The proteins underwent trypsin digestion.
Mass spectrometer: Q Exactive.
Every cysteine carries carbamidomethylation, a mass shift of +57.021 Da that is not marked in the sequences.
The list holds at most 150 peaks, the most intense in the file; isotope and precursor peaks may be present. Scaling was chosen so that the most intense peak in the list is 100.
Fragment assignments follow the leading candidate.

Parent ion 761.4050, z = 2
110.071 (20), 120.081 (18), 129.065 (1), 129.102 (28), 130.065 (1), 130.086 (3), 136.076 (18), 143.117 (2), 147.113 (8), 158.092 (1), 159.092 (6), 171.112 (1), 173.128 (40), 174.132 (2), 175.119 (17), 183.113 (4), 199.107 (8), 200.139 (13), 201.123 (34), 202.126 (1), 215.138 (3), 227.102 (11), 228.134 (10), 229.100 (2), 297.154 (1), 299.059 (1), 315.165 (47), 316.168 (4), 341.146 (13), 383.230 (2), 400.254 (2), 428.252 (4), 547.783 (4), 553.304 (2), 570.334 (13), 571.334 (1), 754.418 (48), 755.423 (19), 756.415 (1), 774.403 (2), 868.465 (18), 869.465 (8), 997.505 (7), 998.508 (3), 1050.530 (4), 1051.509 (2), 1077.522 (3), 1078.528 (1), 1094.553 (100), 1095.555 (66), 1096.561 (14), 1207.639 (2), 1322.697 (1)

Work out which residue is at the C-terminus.
It is arginine (R).

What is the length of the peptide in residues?
Peptide length = 15 residues.

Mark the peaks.
1094.553 is y11; 1095.555 is y11 isotope; 754.418 is y8; 315.165 is b3; 173.128 is a2; 201.123 is b2; 755.423 is y8 isotope; 868.465 is y9; 175.119 is y1; 1096.561 is y11 2nd isotope; 341.146 is internal PEN; 200.139 is internal LN-28; 570.334 is y6; 227.102 is internal PE; 228.134 is internal LN; 199.107 is internal PE-28; 869.465 is y9 isotope; 997.505 is y10; 183.113 is b2-18; 547.783 is y11^2+; 428.252 is b4; 316.168 is b3 isotope; 998.508 is y10 isotope; 1077.522 is y11-17; 143.117 is internal GI-28; 400.254 is a4; 1207.639 is y12; 553.304 is y6-17; 174.132 is a2 isotope; 571.334 is y6 isotope; 1078.528 is y11-17 isotope; 158.092 is y1-17; 297.154 is b3-18; 171.112 is internal GI; 202.126 is b2 isotope; 129.065 is internal AG

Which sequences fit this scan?
SLNLPENPSPAGGIR 99%

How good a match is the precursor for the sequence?
The calculated m/z comes out at 761.4046, for an error of +0.5 ppm.